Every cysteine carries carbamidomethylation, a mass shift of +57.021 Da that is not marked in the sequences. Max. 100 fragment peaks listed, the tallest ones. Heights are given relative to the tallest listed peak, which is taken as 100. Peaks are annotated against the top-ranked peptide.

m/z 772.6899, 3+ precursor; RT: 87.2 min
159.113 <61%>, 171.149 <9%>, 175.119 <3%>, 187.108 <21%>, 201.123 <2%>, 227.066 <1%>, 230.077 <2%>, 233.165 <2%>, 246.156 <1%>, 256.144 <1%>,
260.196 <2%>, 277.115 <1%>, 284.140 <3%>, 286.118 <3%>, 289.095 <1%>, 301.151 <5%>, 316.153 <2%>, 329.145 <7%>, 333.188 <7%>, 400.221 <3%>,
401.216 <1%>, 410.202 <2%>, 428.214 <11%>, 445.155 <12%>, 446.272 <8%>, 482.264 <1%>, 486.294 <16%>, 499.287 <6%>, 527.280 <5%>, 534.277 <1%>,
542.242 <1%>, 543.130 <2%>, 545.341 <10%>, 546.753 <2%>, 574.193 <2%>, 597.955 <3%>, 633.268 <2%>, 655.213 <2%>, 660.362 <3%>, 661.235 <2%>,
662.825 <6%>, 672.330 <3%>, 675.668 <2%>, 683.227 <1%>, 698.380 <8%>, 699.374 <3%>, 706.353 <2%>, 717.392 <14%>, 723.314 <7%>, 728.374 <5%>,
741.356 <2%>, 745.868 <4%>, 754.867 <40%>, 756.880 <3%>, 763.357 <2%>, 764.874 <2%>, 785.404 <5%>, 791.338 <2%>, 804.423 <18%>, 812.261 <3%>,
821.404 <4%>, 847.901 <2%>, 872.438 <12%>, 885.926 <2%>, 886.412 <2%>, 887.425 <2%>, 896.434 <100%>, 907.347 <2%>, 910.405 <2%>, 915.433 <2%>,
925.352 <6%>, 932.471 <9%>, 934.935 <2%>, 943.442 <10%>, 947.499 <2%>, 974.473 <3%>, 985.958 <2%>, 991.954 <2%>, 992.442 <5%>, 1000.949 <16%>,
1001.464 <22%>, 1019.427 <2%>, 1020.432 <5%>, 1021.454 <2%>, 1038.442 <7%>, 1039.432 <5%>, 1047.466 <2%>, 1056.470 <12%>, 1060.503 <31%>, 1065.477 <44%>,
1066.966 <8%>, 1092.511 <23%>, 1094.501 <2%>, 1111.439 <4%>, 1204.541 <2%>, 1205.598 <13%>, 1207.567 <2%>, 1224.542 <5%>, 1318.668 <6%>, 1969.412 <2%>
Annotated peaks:
  159.113 a2
  175.119 y1
  187.108 b2
  201.123 internal LS
  246.156 y2
  289.095 internal CQ
  316.153 b3
  333.188 y3
  446.272 y4
  545.341 y5
  546.753 y10 2+
  660.362 y6
  699.374 y7-H2O
  717.392 y7
  728.374 y13 2+
  756.880 y14 2+
  791.338 b14-H2O 2+
  804.423 y8
  821.404 y15 2+
  885.926 y16 2+
  932.471 y9
  934.935 y17-NH3 2+
  943.442 y17 2+
  991.954 y18-H2O 2+
  992.442 b18 2+
  1000.949 y18 2+
  1056.470 y19-H2O 2+
  1065.477 y19 2+
  1092.511 y10
  1111.439 b10
  1205.598 y11
  1224.542 b11
  1318.668 y12
Peptide matches:
* SVEDDEEGHLICQSGDVLSAR, 0.99
Chemical formula: C93H150N28O39S; Theoretical neutral mass: 2315.0336 Da; Precursor mass error: +6.2 ppm; Matched intensity: 44%; Backbone bonds with an ion: 19 of 20; Protein: Dual specificity protein kinase CLK1 (CLK1, P49759); Neutral mass: 2315.048 Da; Residues whose order the peaks leave open: S1-V2

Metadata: The sample analysed here came from Homo sapiens. Sample conditions: strain: HEK293T; material: cells. Digestion of the proteins employed trypsin. Acquired with HCD fragmentation.